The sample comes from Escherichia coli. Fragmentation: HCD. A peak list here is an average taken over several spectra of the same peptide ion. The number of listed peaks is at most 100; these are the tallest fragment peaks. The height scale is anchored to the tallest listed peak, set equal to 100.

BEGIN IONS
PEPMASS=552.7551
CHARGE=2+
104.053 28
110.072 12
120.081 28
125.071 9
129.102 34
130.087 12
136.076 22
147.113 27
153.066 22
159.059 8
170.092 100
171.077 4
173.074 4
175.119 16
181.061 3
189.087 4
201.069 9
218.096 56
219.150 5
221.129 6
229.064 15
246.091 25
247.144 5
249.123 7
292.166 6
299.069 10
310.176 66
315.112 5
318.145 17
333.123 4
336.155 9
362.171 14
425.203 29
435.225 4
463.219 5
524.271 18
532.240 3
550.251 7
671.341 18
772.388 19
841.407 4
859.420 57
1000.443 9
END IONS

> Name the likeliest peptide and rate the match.
NMSTFVDYK
Certainty: 99%

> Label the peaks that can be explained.
147.113 [y1+], 310.176 [y2+], 425.203 [y3+], 524.271 [y4+], 671.341 [y5+], 772.388 [y6+], 859.420 [y7+], 246.091 [b2+], 333.123 [b3+], 129.102 [y1-H2O+], 130.087 [y1-NH3+], 292.166 [y2-H2O+], 841.407 [y7-H2O+], 229.064 [b2-NH3+], 315.112 [b3-H2O+], 218.096 [a2+], 171.077 [int. ST-H2O], 189.087 [int. ST], 219.150 [int. FV-CO], 221.129 [int. TF-CO], 247.144 [int. FV], 249.123 [int. TF], 318.145 [int. STF-H2O], 336.155 [int. STF], 362.171 [int. FVD], 435.225 [int. STFV], 463.219 [int. TFVD], 104.053 [imm M], 120.081 [imm F], 136.076 [imm Y]

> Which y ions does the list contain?
y1, y2, y3, y4, y5, y6 and y7.

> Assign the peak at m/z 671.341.
It is y5+ at m/z 671.341: the last 5 residues (FVDYK), charge 1+.